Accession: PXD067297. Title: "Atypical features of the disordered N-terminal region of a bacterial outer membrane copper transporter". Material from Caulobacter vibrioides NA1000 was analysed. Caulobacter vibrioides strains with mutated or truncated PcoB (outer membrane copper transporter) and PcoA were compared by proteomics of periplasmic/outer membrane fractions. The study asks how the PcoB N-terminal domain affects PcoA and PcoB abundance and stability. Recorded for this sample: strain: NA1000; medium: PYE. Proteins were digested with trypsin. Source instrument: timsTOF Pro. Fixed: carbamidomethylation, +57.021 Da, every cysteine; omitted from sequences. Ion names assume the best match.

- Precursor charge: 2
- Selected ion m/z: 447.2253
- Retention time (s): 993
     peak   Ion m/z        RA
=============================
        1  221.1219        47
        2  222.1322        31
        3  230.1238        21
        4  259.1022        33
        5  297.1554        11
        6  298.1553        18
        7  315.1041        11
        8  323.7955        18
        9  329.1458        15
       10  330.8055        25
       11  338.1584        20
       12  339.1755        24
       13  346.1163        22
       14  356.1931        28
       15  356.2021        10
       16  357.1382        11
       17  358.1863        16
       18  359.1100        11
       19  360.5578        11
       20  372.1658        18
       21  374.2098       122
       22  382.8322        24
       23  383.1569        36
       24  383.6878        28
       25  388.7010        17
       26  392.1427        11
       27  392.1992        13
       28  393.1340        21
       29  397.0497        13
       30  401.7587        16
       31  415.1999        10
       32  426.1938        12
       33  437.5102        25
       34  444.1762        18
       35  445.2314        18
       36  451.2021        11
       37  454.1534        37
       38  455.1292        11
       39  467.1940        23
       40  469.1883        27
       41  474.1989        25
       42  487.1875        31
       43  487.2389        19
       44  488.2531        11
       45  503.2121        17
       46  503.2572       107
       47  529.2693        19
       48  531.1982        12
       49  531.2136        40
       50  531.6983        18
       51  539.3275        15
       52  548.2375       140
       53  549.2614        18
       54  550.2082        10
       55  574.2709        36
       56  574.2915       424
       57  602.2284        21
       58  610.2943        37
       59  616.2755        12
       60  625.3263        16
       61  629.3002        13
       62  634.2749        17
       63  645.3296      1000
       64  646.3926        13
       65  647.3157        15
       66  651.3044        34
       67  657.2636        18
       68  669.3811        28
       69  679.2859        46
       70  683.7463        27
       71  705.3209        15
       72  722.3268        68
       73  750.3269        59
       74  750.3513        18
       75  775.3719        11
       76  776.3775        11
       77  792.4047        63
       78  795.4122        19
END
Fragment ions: y3 = 374.2098; y4 = 503.2572; y5 = 574.2915; y6 = 645.3296; y7 = 792.4047; y3-H2O = 356.2021; y7-NH3 = 775.3719; internal-AEQ = 329.1458; y7-NH3 isotope = 776.3775
Best match: TFAAEQAR, near certain, 99%
Mods: none | Molecular formula: C38H60N12O13 | Share of listed intensity explained: 52% | Backbone bonds with an ion: 5 of 7 | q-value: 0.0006 | Species: Caulobacter vibrioides | Observed mass: 892.436 Da | Order not shown by the fragments: Q6-R8